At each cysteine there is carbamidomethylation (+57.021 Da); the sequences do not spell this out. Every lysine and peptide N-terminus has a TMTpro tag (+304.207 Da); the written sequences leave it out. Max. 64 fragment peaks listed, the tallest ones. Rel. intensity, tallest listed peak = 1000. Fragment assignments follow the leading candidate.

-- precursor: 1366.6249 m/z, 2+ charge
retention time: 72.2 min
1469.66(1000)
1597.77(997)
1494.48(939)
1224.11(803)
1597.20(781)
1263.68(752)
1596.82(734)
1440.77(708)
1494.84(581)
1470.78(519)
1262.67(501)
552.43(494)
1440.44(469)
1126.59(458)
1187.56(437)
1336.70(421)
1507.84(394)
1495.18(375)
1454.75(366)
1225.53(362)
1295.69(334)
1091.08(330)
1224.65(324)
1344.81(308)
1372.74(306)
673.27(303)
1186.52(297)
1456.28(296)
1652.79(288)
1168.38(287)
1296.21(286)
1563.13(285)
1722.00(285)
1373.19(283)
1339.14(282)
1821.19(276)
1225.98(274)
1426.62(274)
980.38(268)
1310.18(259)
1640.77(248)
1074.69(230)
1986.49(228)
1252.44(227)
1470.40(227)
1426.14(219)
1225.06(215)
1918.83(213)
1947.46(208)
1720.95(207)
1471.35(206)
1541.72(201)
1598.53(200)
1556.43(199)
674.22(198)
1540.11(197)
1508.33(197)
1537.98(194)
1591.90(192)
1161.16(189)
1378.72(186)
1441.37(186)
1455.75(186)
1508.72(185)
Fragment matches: 552.43: y2 +TK, 1263.68: y8, 1378.72: y9 +D, 1507.84: y10 +E, 1722.00: y12 +DV, 1126.59: b7, 1225.53: b8 +V, 1469.66: b10 +ED, 1918.83: b14
Rank 1: SLGECCDVEDSTTCFN(+0.98)TK
Estimated probability: 75%
Also possible: SLGECCDVEDSTTCFNTK at M+1 (prob. 10%)
A deamidated peptide is hard to tell from a heavier isotope of the unmodified one.
Organism: Macaca mulatta

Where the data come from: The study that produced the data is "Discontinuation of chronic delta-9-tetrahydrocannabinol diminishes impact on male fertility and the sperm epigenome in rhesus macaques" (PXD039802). The analysed material came from Macaca mulatta. Experimental condition: run type: fraction series; material: seminal fluid; mixed conditions: pre-THC, moderate THC, heavy THC and post-discontinuation samples plus pooled reference. Digestion: trypsin. The instrument in this experiment was Orbitrap Fusion. Fragment masses are of low resolution, good to about 0.5 m/z.